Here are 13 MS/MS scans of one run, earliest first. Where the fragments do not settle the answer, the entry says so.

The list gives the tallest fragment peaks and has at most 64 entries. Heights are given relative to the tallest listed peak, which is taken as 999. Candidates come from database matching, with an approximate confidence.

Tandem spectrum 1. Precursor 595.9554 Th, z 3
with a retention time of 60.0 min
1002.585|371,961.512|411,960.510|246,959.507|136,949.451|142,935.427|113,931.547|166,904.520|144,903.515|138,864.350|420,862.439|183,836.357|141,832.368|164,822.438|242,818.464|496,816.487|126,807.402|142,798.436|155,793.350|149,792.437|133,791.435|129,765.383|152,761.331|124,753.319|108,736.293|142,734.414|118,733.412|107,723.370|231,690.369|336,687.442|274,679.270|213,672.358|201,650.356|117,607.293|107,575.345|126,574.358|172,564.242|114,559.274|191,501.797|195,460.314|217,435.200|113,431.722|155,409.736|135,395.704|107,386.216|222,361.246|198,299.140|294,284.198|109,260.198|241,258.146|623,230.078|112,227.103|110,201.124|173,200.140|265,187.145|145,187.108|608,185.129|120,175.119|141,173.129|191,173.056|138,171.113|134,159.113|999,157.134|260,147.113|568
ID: RYDEN(+0.98)GQVVEQATFK as its M+1 isotope, 35%; or something unlisted, 65%
Annotation: 147.11 -> y1, 864.35 -> b7, 822.44 -> y7, 723.37 -> y6, 679.27 -> b5, 736.29 -> b6, 836.36 -> a7, 564.24 -> b4, 435.20 -> b3

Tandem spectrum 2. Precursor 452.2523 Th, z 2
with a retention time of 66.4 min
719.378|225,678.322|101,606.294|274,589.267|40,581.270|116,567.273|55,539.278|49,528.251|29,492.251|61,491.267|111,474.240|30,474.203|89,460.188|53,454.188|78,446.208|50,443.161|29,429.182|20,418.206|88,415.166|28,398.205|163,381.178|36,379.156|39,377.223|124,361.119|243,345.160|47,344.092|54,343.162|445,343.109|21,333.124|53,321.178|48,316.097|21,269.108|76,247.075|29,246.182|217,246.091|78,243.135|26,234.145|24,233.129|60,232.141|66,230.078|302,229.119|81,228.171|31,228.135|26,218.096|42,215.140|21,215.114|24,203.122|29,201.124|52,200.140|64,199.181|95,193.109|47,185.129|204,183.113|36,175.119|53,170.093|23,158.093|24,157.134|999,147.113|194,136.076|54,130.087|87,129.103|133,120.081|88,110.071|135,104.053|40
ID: ALIN(+0.98)NMVK, 60%; or ALINN(+0.98)MVK, 35%
Too few site-determining ions to place the modification firmly.
Annotation (top candidate): 157.13 -> a2, 343.16 -> int(IN(+0.98)N), 230.08 -> int(N(+0.98)N), 606.29 -> y5, 361.12 -> int(N(+0.98)NM), 719.38 -> y6, 246.18 -> y2, 185.13 -> b2, 147.11 -> y1, 129.10 -> y1-H2O, 377.22 -> y3, 491.27 -> y4, 474.20 -> int(IN(+0.98)NM), 130.09 -> y1-NH3, 229.12 -> int(IN(+0.98)), 246.09 -> int(NM), 460.19 -> int(N(+0.98)NMV), 201.12 -> int(IN(+0.98)-CO), 345.16 -> int(NMV), 218.10 -> int(NM-CO), 589.27 -> y5-NH3, 104.05 -> imm. M, 228.17 -> y2-H2O, 474.24 -> y4-NH3

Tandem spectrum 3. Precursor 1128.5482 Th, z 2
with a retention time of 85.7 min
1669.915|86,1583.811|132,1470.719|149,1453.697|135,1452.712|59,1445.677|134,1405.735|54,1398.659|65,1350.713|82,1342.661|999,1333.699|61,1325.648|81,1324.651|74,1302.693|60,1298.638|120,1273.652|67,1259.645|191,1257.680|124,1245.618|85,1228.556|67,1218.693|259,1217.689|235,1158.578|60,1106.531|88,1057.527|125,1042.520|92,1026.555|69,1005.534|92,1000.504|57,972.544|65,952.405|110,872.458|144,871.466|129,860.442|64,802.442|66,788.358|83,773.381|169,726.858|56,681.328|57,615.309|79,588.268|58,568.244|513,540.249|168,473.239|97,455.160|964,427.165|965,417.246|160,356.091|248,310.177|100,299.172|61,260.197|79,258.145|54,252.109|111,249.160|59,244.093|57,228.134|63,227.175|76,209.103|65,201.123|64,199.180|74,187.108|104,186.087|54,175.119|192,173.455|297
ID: KIENSQGVAVYISNYDYYK as its M+2 isotope, 65%; or KIEN(+0.98)SQGVAVYISNYDYYK as its M+1 isotope, 10%; or something unlisted, 25%
Either deamidation, or the instrument picked a heavier isotope.
Annotation (top candidate): 952.41 -> y7, 310.18 -> y2, 473.24 -> y3, 1026.56 -> b10, 1228.56 -> y9, 1398.66 -> y11, 1302.69 -> b12, 588.27 -> y4

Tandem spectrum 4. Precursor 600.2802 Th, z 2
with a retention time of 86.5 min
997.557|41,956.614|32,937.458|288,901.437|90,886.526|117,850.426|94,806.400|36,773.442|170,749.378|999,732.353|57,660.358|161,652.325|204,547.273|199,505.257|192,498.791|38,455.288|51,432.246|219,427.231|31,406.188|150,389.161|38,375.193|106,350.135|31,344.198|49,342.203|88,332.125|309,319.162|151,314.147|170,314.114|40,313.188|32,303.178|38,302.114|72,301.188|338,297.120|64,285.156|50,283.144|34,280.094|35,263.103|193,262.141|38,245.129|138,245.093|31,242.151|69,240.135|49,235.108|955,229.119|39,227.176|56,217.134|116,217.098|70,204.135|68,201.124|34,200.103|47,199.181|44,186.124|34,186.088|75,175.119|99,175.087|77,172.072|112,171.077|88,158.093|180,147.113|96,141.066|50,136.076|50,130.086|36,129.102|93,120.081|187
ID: DFSTPFVCGAR, 99%
Annotation: 749.38 -> y7, 235.11 -> a2, 332.13 -> b3-H2O, 937.46 -> y9, 652.33 -> y6, 263.10 -> b2, 505.26 -> y5, 120.08 -> imm. F, 158.09 -> y1-NH3, 406.19 -> y4, 245.13 -> int(PF), 217.13 -> int(PF-CO), 375.19 -> y7++, 175.12 -> y1, 850.43 -> y8, 732.35 -> y7-NH3, 344.20 -> int(PFV), 389.16 -> y4-NH3, 303.18 -> y3, 350.14 -> b3, 245.09 -> b2-H2O

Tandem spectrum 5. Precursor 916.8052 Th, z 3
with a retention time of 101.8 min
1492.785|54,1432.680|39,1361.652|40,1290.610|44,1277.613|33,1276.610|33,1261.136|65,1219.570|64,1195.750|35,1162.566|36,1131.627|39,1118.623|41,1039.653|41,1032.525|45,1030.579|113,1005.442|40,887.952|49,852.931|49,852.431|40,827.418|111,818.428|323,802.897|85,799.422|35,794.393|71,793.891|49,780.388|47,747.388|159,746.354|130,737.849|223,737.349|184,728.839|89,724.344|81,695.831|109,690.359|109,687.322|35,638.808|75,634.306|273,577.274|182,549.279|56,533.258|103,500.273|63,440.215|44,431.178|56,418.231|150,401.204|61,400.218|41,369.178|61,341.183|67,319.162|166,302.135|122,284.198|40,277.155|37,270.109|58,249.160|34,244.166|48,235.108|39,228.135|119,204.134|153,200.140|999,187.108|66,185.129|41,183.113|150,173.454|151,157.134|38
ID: NIPN(+0.98)GVAHIHSTFNNTIVAITDVDGK, 85%; or something unlisted, 15%
Annotation: 200.14 -> a2, 818.43 -> y8, 634.31 -> y6, 577.27 -> int(PN(+0.98)GVAH), 319.16 -> y3, 747.39 -> y7, 204.13 -> y2, 418.23 -> y4, 302.14 -> y3-NH3, 228.14 -> b2, 1030.58 -> y10, 533.26 -> y5, 187.11 -> y2-NH3, 1261.14 -> y24++, 369.18 -> int(PN(+0.98)GV), 401.20 -> y4-NH3, 270.11 -> int(PN(+0.98)G), 431.18 -> int(TDVD), 1032.53 -> y19-H2O++, 440.22 -> b4, 400.22 -> y4-H2O, 185.13 -> int(AI), 284.20 -> int(IVA), 1131.63 -> y11, 157.13 -> int(AI-CO)

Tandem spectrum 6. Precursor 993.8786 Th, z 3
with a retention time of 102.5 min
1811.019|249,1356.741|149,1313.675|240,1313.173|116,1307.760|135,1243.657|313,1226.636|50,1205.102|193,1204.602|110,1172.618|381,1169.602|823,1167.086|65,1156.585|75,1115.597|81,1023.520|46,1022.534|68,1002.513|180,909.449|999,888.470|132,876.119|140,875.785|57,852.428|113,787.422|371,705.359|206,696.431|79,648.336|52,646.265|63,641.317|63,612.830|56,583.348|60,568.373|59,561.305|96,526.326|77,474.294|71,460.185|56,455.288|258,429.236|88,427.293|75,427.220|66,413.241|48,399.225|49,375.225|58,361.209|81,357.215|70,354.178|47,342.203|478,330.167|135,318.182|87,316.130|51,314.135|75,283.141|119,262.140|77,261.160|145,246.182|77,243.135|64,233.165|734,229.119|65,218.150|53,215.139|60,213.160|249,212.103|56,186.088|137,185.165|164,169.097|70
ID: HFFNPAPVMKLVEIIAGLNTPTDIVDK, 90%
Annotation: 1169.60 -> b10, 342.20 -> int(LVE), 1172.62 -> y11, 787.42 -> y7, 1243.66 -> y12, 455.29 -> int(LVEI), 1811.02 -> y17, 1002.51 -> y9, 1356.74 -> y13, 330.17 -> int(TDI), 888.47 -> y8, 283.14 -> int(NPA), 429.24 -> int(TDIV), 361.21 -> y3, 1115.60 -> y10, 262.14 -> y2, 314.14 -> int(PTD), 474.29 -> y4, 427.22 -> int(PTDI), 641.32 -> int(PTDIVD), 1226.64 -> y12-NH3

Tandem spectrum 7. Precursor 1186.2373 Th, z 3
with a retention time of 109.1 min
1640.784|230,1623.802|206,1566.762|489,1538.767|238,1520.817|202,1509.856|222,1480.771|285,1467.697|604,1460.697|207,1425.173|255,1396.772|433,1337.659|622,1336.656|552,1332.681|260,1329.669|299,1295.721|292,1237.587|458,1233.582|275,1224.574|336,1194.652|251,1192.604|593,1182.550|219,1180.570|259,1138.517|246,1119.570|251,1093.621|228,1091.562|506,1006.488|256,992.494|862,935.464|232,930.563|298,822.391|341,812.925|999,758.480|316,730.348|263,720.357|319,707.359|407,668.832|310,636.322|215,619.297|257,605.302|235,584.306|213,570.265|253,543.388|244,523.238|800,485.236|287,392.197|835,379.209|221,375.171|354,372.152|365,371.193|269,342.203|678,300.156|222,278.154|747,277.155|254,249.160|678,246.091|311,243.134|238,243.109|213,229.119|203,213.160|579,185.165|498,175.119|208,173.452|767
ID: YIEENFGREVVMVGASTGTDAHTVGIDAIMNMK as its M+1 isotope, 99%
Annotation: 992.49 -> y9, 392.20 -> y3, 523.24 -> y4, 278.15 -> y2, 249.16 -> a2, 1337.66 -> b11 isotope, 1467.70 -> b12, 1192.60 -> y11, 1336.66 -> b11, 1091.56 -> y10, 1566.76 -> b13, 1237.59 -> b10, 707.36 -> y6, 375.17 -> y3-NH3, 822.39 -> y7, 1224.57 -> b23-NH3++, 246.09 -> int(MN), 668.83 -> b11++, 1329.67 -> y12, 619.30 -> b10++, 1425.17 -> b27++, 277.16 -> b2, 1138.52 -> b9, 243.13 -> int(IE), 1538.77 -> a13, 935.46 -> y8, 300.16 -> int(IDA), 1182.55 -> b22++, 636.32 -> y5, 1460.70 -> b28++, 229.12 -> int(EV)

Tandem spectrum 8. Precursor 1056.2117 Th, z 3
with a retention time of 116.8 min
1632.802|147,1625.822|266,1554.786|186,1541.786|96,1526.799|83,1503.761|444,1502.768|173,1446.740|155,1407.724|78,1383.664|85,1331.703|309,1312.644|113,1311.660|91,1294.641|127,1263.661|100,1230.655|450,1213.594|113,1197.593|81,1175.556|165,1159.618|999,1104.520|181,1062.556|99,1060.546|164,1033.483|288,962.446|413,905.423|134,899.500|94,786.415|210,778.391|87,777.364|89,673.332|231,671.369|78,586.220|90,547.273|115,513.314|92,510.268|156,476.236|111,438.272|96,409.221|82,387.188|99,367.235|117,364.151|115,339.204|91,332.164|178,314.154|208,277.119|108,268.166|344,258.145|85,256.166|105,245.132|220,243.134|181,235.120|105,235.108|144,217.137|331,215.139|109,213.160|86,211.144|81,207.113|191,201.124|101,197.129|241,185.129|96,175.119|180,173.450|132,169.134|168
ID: ELVSALEEHFGVTAAAPVAVAAAGGATEAAEEK, 90%
Annotation: 962.45 -> y10, 268.17 -> int(APV), 1033.48 -> y11, 1625.82 -> b16, 673.33 -> y15++, 1554.79 -> b15, 243.13 -> b2, 1104.52 -> y12, 1175.56 -> y13, 905.42 -> y9, 367.24 -> int(PVAV), 547.27 -> y5, 476.24 -> y4, 215.14 -> a2, 387.19 -> y3-H2O, 1541.79 -> y17, 438.27 -> int(PVAVA), 1311.66 -> b12, 339.20 -> int(AAPV), 777.36 -> y7, 258.15 -> y2-H2O

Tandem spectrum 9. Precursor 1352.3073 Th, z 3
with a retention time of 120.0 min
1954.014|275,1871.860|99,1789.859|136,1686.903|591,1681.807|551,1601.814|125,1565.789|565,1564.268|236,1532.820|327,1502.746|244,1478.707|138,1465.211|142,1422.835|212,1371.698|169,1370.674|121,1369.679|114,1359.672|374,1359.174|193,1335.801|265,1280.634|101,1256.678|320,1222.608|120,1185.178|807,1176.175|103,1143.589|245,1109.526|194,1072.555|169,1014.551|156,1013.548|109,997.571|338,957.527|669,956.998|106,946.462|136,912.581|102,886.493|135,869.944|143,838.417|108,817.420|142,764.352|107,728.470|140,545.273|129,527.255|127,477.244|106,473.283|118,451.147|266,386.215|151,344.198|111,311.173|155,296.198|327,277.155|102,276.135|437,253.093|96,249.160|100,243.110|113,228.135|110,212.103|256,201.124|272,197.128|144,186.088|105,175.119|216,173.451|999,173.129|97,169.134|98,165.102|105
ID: ISIYGDDYPTPDGTC(+57.02)IRDYIHVMDLADAHYLALNR as its M+1 isotope, 90%
Annotation: 957.53 -> y8, 1359.67 -> y23++ isotope, 296.20 -> b3-H2O, 1256.68 -> y11, 201.12 -> b2, 451.15 -> int(YGDD), 1143.59 -> y10, 1502.75 -> y13, 1564.27 -> y27++, 175.12 -> y1, 1359.17 -> y23++, 1072.56 -> y9, 1371.70 -> y12, 869.94 -> y15++, 1465.21 -> y25++, 886.49 -> y7, 1601.81 -> y14, 473.28 -> y4, 764.35 -> b7, 173.13 -> a2

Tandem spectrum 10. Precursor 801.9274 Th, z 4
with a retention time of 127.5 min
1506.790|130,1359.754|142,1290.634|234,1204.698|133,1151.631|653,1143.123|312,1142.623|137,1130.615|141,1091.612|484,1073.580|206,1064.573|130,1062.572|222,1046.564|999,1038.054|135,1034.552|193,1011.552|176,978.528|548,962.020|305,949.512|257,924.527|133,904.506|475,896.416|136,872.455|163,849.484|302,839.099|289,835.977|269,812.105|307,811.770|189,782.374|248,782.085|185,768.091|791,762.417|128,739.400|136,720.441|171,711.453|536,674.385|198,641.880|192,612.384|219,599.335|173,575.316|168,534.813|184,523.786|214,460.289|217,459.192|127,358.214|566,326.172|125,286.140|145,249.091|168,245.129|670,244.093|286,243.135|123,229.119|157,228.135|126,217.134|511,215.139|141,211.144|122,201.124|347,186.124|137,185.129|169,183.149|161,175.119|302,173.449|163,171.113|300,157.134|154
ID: AVDQPFLMPIEDVFTITGRGTVVTGRVER as its M+1 isotope, 85%; or something unlisted, 15%
Annotation: 1046.56 -> y19++, 768.09 -> y21+++, 1151.63 -> y21++, 358.21 -> int(PFL), 1143.12 -> y21-NH3++, 812.11 -> y22+++ isotope, 175.12 -> y1, 171.11 -> b2, 811.77 -> y22+++, 286.14 -> b3, 1142.62 -> y21-H2O++, 1038.05 -> y19-NH3++, 924.53 -> y17++, 1506.79 -> b28-NH3++

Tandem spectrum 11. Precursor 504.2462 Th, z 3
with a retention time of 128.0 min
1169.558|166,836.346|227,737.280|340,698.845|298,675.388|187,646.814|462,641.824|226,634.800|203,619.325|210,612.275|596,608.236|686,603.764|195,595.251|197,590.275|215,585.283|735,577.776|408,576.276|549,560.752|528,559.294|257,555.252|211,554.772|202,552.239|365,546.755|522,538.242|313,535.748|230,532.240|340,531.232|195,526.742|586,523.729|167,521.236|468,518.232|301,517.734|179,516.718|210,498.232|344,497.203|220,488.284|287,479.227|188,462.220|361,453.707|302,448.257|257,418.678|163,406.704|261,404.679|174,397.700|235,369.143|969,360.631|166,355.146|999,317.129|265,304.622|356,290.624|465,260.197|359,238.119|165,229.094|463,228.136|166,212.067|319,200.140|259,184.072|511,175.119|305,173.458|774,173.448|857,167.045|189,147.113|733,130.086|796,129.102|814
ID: NNIVEEVVQGMIK + a calcium ion in place of two protons (+37.947 Da) (site open), 90%
Annotation: 129.10 -> y1-H2O, 130.09 -> y1-NH3, 585.28 -> y10++, 147.11 -> y1, 608.24 -> b5, 526.74 -> y9-H2O++, 576.28 -> y10-H2O++, 229.09 -> b2, 260.20 -> y2, 737.28 -> b6, 212.07 -> b2-NH3, 698.85 -> y12++, 317.13 -> int(QGM), 448.26 -> y4, 559.29 -> y5-NH3, 535.75 -> y9++, 836.35 -> b7, 641.82 -> y11++, 675.39 -> y6, 1169.56 -> y10

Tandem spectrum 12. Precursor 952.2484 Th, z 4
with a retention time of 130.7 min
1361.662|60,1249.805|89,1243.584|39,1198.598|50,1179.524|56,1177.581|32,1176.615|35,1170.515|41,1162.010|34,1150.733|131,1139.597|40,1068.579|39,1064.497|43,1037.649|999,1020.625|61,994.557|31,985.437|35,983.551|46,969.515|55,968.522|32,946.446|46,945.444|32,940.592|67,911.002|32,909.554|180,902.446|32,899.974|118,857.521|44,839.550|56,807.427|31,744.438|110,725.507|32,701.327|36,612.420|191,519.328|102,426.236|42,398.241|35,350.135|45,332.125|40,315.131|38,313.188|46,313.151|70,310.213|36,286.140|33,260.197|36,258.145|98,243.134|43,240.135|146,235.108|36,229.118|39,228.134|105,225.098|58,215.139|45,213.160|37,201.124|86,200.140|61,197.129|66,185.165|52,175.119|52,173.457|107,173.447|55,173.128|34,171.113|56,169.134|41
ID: LSGMTGTAETEATEFMHTYGLEVVVIPTNLPVIRK as its M+1 isotope, 90%
Annotation: 1037.65 -> y9, 612.42 -> y5, 240.14 -> b3-H2O, 1150.73 -> y10, 228.13 -> int(NL), 519.33 -> y9++, 258.15 -> b3, 1249.81 -> y11, 201.12 -> b2, 313.15 -> int(PTN), 940.59 -> y8, 197.13 -> int(PV), 200.14 -> y3-NH3++, 1020.63 -> y9-NH3, 1179.52 -> b22++, 171.11 -> int(GL), 839.55 -> y7, 185.17 -> int(VI-CO), 215.14 -> int(LE-CO), 243.13 -> int(LE), 426.24 -> int(IPTN), 169.13 -> int(PV-CO), 1170.52 -> b22-H2O++, 1139.60 -> y31+++, 229.12 -> int(EV), 213.16 -> int(VI), 701.33 -> b8-H2O, 310.21 -> int(VIP), 173.13 -> a2, 725.51 -> y6

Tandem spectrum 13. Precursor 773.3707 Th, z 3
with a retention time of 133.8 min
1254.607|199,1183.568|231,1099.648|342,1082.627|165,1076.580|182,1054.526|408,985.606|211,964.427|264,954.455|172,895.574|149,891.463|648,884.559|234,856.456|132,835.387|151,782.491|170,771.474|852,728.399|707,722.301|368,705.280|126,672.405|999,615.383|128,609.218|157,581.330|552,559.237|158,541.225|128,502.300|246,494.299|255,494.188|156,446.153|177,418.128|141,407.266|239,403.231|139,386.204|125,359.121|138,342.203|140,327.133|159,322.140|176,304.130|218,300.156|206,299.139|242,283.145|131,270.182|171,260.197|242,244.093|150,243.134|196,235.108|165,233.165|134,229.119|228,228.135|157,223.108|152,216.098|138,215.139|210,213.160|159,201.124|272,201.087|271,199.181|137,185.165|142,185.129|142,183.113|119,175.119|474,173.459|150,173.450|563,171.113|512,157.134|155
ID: YSNEDLIEVAEYYFSSFIK as its M+1 isotope, 99%
Annotation: 728.40 -> y6, 891.46 -> y7, 581.33 -> y5, 1054.53 -> y8, 722.30 -> b6, 964.43 -> b8, 494.30 -> y4, 260.20 -> y2, 407.27 -> y3, 1183.57 -> y9, 304.13 -> int(FSS-H2O), 300.16 -> int(EVA), 1254.61 -> y10, 446.15 -> int(SNED), 322.14 -> int(FSS), 609.22 -> b5, 494.19 -> b4, 223.11 -> a2, 835.39 -> b7, 342.20 -> int(DLI), 359.12 -> int(NED), 705.28 -> b6-NH3

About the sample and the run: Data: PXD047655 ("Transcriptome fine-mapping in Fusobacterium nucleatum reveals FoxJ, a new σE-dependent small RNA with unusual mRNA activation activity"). The analysed material came from Fusobacterium nucleatum subsp. nucleatum ATCC 23726. The peptides come from proteins digested with trypsin. Note that the data were acquired on Orbitrap Fusion with HCD fragmentation.